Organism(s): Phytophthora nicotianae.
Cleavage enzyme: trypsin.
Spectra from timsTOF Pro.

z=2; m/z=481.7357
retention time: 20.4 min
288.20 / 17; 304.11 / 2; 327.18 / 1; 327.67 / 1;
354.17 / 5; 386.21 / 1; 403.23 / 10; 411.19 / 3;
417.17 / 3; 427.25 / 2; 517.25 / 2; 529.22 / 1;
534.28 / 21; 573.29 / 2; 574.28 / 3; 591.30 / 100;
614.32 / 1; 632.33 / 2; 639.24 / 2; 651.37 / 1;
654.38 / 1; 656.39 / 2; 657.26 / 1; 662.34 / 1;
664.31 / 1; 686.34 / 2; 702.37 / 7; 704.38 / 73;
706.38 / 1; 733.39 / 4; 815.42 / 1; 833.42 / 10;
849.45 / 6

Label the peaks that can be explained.
y2 (288.20); y3 (403.23); y4 (534.28); y5 (591.30); y6 (704.38); y7 (833.42); y3-NH3 (386.21); y4-NH3 (517.25); y5-H2O (573.29); y5-NH3 (574.28); y7-H2O (815.42); b3-H2O (354.17); b4-H2O (411.19); b6-H2O (657.26)

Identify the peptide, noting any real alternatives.
1) EELGMDIR, probability 99%

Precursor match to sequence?
Taking 481.7342 as the calculated m/z, the error equals +3.1 ppm.